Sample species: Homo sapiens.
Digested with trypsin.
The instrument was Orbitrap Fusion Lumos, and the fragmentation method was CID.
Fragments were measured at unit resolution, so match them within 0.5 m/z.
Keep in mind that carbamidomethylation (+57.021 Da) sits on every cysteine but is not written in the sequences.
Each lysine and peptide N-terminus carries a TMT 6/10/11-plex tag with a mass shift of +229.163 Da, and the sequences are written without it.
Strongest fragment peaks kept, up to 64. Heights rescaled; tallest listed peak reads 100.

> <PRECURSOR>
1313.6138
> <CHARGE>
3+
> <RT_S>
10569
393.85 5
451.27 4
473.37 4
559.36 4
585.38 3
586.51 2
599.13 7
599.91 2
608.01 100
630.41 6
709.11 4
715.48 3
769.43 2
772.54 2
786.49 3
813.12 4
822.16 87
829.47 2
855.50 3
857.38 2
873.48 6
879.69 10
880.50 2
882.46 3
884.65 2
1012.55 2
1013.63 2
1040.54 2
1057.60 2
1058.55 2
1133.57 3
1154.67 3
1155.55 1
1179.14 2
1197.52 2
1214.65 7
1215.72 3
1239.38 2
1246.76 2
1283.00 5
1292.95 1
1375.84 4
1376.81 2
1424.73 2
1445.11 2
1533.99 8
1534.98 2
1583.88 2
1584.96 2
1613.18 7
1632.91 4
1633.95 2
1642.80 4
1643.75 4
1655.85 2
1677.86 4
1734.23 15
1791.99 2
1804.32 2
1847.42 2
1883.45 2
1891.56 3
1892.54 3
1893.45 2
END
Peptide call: QDLEGTPYLESGISLFSDDPESDPSEDRAPESAR 99%
Mods: only the fixed ones; Calculated monoisotopic mass: 3937.8180 Da; Error: +0.4 ppm; Cleavages seen: 16 of 33; Protein: Breast cancer type 1 susceptibility protein (BRCA1, P38398); Protein's organism: Homo sapiens; Measured neutral mass: 3937.820 Da
Explained peaks: 393.85 -> y7^2+, 451.27 -> y8^2+, 473.37 -> b2, 559.36 -> y5, 608.01 -> y11^2+, 630.41 -> y6, 709.11 -> y13^2+, 715.48 -> b4, 772.54 -> b5, 786.49 -> y7, 822.16 -> y15^2+, 873.48 -> b6, 879.69 -> y16^2+, 1012.55 -> y9-H2O, 1013.63 -> y9-NH3, 1133.57 -> b8, 1214.65 -> y11, 1215.72 -> y11 M+1, 1246.76 -> b9, 1375.84 -> b10, 1376.81 -> b10 M+1, 1533.99 -> y28^2+, 1632.91 -> b13, 1633.95 -> b13 M+1, 1642.80 -> y15, 1643.75 -> y15 M+1, 1734.23 -> y32^2+